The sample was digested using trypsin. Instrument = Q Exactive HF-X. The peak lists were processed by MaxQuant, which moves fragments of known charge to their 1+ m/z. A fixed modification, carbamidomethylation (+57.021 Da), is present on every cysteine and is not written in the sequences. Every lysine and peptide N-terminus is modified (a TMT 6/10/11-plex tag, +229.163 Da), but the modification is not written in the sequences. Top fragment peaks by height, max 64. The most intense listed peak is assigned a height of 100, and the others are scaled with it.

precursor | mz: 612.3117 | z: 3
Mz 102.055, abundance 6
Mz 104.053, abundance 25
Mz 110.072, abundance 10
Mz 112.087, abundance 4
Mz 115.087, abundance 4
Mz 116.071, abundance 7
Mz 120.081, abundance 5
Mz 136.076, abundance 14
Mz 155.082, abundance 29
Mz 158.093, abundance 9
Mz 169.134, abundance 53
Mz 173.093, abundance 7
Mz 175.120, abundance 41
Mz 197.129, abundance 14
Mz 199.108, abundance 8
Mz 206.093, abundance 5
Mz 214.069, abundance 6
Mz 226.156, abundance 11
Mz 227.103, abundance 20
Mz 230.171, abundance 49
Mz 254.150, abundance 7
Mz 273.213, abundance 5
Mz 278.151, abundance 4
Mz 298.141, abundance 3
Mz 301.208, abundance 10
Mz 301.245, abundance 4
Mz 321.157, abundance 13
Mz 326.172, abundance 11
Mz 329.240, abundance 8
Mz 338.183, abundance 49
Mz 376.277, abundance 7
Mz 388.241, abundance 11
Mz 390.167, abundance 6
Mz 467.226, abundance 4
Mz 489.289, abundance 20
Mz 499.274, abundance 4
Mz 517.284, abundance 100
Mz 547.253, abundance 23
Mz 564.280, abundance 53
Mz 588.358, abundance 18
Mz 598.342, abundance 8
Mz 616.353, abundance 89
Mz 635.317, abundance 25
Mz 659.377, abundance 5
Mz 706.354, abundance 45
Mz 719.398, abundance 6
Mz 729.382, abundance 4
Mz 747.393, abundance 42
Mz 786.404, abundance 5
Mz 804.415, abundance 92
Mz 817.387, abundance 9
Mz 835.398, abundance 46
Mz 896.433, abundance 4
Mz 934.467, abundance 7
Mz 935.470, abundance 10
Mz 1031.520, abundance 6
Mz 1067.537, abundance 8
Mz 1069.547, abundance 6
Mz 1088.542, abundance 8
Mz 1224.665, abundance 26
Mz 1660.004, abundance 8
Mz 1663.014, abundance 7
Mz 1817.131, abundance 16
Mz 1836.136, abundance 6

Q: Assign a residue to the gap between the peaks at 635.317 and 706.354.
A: Spacing 71.037 -> alanine (A), residue mass 71.037.

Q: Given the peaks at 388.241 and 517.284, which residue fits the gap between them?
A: For a gap of 129.043, the match is glutamate (E), with residue mass 129.043.

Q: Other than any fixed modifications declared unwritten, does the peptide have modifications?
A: No.

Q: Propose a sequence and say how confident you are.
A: ASEVMGPVEAAPEYR
Reliability: 99%

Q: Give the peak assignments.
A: 517.28 [b3], 804.42 [b6], 616.35 [b4], 169.13 [internal PV-CO], 564.28 [y4], 230.17 [tag ion], 338.18 [y2], 835.40 [y7], 706.35 [y6], 747.39 [b5], 175.12 [y1], 155.08 [internal GP], 104.05 [M immonium], 635.32 [y5], 547.25 [y4-NH3], 227.10 [internal PE], 489.29 [a3], 588.36 [a4], 136.08 [Y immonium], 197.13 [internal PV], 321.16 [y2-NH3], 388.24 [b2], 326.17 [internal PVE], 301.21 [b1], 158.09 [y1-NH3], 817.39 [y7-H2O], 598.34 [b4-H2O], 199.11 [internal PE-CO], 1088.54 [y10], 254.15 [internal GPV], 934.47 [y8], 719.40 [a5], 102.06 [E immonium], 390.17 [internal PEY], 1031.52 [y9], 786.40 [b6-H2O], 273.21 [a1], 467.23 [y3], 112.09 [R-NH3 immonium], 729.38 [b5-H2O], 499.27 [b3-H2O], 298.14 [internal APE]

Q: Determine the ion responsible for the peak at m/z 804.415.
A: You are looking at b6 at m/z 804.415, which corresponds to the first 6 residues (ASEVMG), charge 1+.